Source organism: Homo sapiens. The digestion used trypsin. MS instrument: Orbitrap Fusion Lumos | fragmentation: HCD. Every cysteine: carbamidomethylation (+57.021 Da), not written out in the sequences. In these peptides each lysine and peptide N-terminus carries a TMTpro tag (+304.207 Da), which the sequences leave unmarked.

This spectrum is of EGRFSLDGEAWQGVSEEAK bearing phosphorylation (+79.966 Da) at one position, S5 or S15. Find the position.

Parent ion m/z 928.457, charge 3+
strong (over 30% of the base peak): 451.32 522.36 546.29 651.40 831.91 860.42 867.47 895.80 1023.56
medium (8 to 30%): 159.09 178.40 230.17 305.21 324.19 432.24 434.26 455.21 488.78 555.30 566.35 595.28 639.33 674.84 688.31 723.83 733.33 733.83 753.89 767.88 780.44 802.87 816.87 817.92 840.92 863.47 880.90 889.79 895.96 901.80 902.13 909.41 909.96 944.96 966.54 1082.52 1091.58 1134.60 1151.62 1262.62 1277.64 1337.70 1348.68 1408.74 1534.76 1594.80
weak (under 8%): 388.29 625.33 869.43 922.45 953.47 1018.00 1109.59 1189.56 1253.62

The peptide is EGRFS[+79.9663]LDGEAWQGVSEEAK; the site is S5. Supporting ion data: y5 at 867.47, y7 at 1023.56 and y12 at 1594.80. Fit: S5, not S15.

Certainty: 0.99
Peak assignments:
W immonium	159.09
whole tag	305.21
b3++	324.19
b5-H3PO4++	432.24
b1	434.26
y1	451.32
b6-H3PO4++	488.78
y2	522.36
b7-H3PO4++	546.29
b7++	595.28
b9-H3PO4++	639.33
y3	651.40
b10-H3PO4++	674.84
b9++	688.31
b10++	723.83
b11-H3PO4++	767.88
y4	780.44
b11++	816.87
b12-H3PO4++	831.91
b13-H3PO4++	860.42
b5-H3PO4	863.47
y5	867.47
b12++	880.90
precursor-H3PO4+++	895.80
b13++	909.41
b14-H3PO4++	909.96
precursor-H2O+++	922.45
b15-H3PO4++	953.47
y6	966.54
b16-H3PO4++	1018.00
y7	1023.56
b17-H3PO4++	1082.52
b7-H3PO4	1091.58
y8-NH3	1134.60
y8	1151.62
b7	1189.56
b9-H3PO4	1277.64
y9	1337.70
b10-H3PO4	1348.68
y10	1408.74
b11-H3PO4	1534.76
y12	1594.80